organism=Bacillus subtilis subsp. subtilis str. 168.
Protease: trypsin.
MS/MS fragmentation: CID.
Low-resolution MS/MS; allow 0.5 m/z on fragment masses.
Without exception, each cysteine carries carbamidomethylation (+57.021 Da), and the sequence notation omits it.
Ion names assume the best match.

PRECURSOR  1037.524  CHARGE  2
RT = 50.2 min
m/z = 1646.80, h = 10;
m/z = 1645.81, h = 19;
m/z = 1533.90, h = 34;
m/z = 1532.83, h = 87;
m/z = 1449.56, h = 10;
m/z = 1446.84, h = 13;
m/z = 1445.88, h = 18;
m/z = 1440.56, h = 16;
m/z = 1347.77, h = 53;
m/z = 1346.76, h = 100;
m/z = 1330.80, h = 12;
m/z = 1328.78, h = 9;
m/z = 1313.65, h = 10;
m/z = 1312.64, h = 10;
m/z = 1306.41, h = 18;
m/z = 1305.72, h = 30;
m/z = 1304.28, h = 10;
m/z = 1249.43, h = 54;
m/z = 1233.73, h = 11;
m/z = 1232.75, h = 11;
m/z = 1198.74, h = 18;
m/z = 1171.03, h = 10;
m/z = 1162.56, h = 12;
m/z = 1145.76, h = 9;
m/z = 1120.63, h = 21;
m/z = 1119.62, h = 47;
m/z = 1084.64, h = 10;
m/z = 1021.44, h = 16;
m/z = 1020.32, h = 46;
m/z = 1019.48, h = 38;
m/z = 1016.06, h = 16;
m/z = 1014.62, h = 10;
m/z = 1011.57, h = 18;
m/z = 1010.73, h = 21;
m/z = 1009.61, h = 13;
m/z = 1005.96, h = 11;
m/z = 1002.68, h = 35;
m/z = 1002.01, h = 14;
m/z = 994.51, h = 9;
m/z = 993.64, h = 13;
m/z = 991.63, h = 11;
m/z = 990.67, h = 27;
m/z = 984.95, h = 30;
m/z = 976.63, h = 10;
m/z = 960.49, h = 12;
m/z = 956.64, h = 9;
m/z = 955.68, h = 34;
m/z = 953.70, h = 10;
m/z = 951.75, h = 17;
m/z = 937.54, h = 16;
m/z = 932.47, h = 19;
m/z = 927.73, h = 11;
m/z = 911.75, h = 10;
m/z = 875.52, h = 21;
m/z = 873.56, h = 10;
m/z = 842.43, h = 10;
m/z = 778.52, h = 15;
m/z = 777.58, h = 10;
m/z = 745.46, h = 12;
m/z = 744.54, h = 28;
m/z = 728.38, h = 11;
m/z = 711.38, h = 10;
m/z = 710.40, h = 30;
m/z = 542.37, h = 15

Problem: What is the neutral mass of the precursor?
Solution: 2073.033 Da, obtained as 2 × (m/z − 1.00728).

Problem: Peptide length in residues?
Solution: 20 residues in total.

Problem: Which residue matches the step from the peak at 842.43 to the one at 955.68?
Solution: A gap of 113.25 fits leucine or isoleucine (L/I), residue mass 113.08.

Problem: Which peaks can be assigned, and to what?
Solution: 744.54 -> y8, 875.52 -> y9, 990.67 -> y10, 1119.62 -> y11, 1232.75 -> y12, 1346.76 -> y13, 1445.88 -> y14, 1532.83 -> y15, 1645.81 -> y16, 951.75 -> y18^2, 542.37 -> b5, 728.38 -> b7, 842.43 -> b8, 955.68 -> b9, 1084.64 -> b10, 1330.80 -> b12, 1328.78 -> y13-H2O, 710.40 -> b7-H2O, 937.54 -> b9-H2O, 1312.64 -> b12-H2O, 745.46 -> y8+i, 956.64 -> b9+i, 991.63 -> y10+i, 1120.63 -> y11+i, 1347.77 -> y13+i, 1446.84 -> y14+i, 1533.90 -> y15+i, 1646.80 -> y16+i

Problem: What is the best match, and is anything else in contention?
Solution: ATQQISVNIEDMGADALGIK
Estimated confidence: confident

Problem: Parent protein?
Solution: Flagellin (hag, P02968), residues 163 to 182.

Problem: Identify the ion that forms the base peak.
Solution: Identity of m/z 1346.76: y13 - the last 13 residues (NIEDMGADALGIK), charge 1+.

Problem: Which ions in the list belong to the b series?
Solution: b5, b7, b8, b9, b10 and b12.

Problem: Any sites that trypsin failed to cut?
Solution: Zero.